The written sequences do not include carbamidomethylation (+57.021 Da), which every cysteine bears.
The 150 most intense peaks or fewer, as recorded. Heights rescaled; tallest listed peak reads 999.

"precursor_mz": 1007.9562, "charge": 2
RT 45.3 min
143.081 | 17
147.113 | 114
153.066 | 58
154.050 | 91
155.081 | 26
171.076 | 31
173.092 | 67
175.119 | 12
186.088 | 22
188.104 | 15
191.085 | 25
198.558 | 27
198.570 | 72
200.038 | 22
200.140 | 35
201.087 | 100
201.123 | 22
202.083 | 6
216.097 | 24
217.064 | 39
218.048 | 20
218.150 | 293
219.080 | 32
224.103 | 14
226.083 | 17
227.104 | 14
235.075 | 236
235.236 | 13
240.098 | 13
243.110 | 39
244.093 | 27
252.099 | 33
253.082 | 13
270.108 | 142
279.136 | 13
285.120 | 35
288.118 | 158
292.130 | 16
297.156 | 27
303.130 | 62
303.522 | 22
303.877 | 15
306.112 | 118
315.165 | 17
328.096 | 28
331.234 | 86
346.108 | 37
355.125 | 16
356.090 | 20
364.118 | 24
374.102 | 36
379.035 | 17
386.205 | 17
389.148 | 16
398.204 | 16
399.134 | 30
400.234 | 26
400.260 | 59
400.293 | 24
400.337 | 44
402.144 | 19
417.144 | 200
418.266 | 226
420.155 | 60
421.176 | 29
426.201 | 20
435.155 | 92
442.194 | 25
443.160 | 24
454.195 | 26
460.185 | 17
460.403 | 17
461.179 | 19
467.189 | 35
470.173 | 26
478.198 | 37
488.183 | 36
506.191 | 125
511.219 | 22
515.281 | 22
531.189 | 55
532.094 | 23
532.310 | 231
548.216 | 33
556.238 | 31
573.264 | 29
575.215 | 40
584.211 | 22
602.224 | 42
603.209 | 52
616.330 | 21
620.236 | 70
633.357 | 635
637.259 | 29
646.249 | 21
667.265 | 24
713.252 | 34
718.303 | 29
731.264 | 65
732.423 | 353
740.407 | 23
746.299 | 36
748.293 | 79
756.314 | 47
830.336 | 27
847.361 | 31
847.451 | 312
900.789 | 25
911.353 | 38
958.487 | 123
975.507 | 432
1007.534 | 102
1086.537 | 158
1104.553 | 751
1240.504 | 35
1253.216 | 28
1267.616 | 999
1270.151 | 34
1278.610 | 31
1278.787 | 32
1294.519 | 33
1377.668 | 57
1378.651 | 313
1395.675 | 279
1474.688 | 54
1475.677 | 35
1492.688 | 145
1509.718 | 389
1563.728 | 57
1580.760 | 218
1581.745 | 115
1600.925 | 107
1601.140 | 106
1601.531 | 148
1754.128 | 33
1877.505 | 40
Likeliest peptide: AESM[Oxidation]ANQYEQDVTNSIAK (99%)
Source protein: ATP synthase subunit b (G4VJX8) | Location: 47-64 | Neutral mass: 2013.898 Da | Residues whose order the peaks leave open: A1-E2
Fragment ions: 1267.616 y(11), 1104.553 y(10), 633.357 y(6), 975.507 y(9), 1509.718 y(13), 732.423 y(7), 1378.651 y(12)-NH3, 847.451 y(8), 218.150 y(2), 1395.675 y(12), 235.075 int(SM[Oxidation]), 532.310 y(5), 418.266 y(4), 1580.760 y(14), 417.144 b(4)-H2O, 1086.537 y(10)-H2O, 288.118 b(3), 1492.688 y(13)-NH3, 270.108 b(3)-H2O, 506.191 b(5), 958.487 y(9)-NH3, 306.112 int(SM[Oxidation]A), 147.113 y(1), 201.087 b(2), 435.155 b(4), 331.234 y(3), 748.293 b(7), 620.236 b(6), 173.092 a(2), 731.264 b(7)-NH3, 303.130 int(TNS), 420.155 int(SM[Oxidation]AN), 1563.728 y(14)-NH3, 1377.668 y(12)-H2O, 603.209 b(6)-NH3, 602.224 b(6)-H2O, 243.110 int(NQ), 217.064 int(SM[Oxidation]-H2O), 911.353 b(8), 346.108 int(ESM[Oxidation]-H2O), 478.198 a(5), 488.183 b(5)-H2O, 200.140 y(2)-H2O, 285.120 int(TNS-H2O), 219.080 int(M[Oxidation]A), 847.361 b(8)-CH4SO, 556.238 b(6)-CH4SO, 244.093 int(QD), 297.156 int(VTN-H2O), 191.085 int(M[Oxidation]A-CO), 442.194 b(5)-CH4SO, 364.118 int(ESM[Oxidation]), 216.097 int(TN), 201.123 y(2)-NH3, 515.281 y(5)-NH3, 186.088 int(AN), 616.330 y(6)-NH3, 461.179 int(M[Oxidation]ANQ), 315.165 int(VTN), 386.205 int(NSIA), 292.130 int(QY), 188.104 int(TN-CO), 202.083 int(NS)

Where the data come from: The material is from Schistosoma mansoni. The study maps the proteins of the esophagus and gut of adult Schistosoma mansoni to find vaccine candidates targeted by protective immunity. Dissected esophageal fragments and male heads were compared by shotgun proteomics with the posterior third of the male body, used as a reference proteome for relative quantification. Sample conditions: material: esophageal fragment; time: adult, 45 days after mouse infection. The protease used was trypsin.